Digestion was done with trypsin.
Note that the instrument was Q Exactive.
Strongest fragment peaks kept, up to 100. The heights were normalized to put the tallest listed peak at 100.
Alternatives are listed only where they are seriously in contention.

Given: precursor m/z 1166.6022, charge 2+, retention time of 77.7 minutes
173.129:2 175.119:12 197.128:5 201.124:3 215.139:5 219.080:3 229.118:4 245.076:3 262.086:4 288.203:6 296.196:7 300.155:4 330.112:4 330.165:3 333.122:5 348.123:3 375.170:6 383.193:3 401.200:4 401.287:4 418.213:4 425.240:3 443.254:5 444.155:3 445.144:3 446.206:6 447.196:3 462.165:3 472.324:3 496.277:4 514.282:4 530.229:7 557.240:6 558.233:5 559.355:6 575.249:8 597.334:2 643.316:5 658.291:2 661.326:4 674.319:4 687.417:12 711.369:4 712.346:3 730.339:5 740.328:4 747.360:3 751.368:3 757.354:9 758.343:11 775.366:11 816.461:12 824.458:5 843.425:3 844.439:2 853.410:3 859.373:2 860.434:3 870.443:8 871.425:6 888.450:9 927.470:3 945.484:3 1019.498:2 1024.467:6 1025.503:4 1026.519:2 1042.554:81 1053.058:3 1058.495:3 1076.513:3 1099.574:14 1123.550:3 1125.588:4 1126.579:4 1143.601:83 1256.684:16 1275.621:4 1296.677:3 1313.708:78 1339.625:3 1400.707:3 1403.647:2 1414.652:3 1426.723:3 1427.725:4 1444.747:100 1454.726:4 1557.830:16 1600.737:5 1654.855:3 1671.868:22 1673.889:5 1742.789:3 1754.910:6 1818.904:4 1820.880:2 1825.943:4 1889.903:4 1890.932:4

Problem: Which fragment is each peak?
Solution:
y1 +R: 175.119
y2 +L: 288.203
y3 +L: 401.287
y4 +A: 472.324
y5 +S: 559.355
y6 +Q: 687.417
y7 +E: 816.461
y9 +PE: 1042.554
y10 +T: 1143.601
y11 +I: 1256.684
y12 +G: 1313.708
y13 +M: 1444.747
y14 +I: 1557.830
y15 +N: 1671.868
y16 +M(ox): 1818.904
b2 +LT: 215.139
b4 +VE: 443.254
b5 +A: 514.282
b6 +M(ox): 661.326
b7 +N: 775.366
b8 +I: 888.450
b9 +M: 1019.498
b10 +G: 1076.513
y10-H2O: 1125.588
y10-NH3: 1126.579
y12-NH3: 1296.677
y13-NH3: 1427.725
y15-NH3: 1654.855
y16-CH4SO: 1754.910
y17-CH4SO: 1825.943
b2-H2O: 197.128
b3-H2O: 296.196
b4-H2O: 425.240
b5-H2O: 496.277
b6-H2O: 643.316
b7-CH4SO: 711.369
b7-H2O: 757.354
b7-NH3: 758.343
b8-H2O: 870.443
b8-NH3: 871.425
b10-H2O: 1058.495
int TV-CO: 173.129
int TV: 201.124
int AM(ox): 219.080
int VE: 229.118
int M(ox)N: 262.086
int VEA: 300.155
int EAM(ox)-H2O: 330.112
int TVE: 330.165
int AM(ox)N: 333.122
int EAM(ox): 348.123
int M(ox)NI: 375.170
int TVEA: 401.200
int AM(ox)NI: 446.206
int EAM(ox)N: 462.165

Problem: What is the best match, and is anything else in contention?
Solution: LTVEAM(ox)NIMGITPEEQSALLR - 99%

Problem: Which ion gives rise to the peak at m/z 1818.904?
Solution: That peak, m/z 1818.904, is y16: the last 16 residues (MNIMGITPEEQSALLR), charge 1+.

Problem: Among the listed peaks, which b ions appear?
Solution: b2, b4, b5, b6, b7, b8, b9 and b10.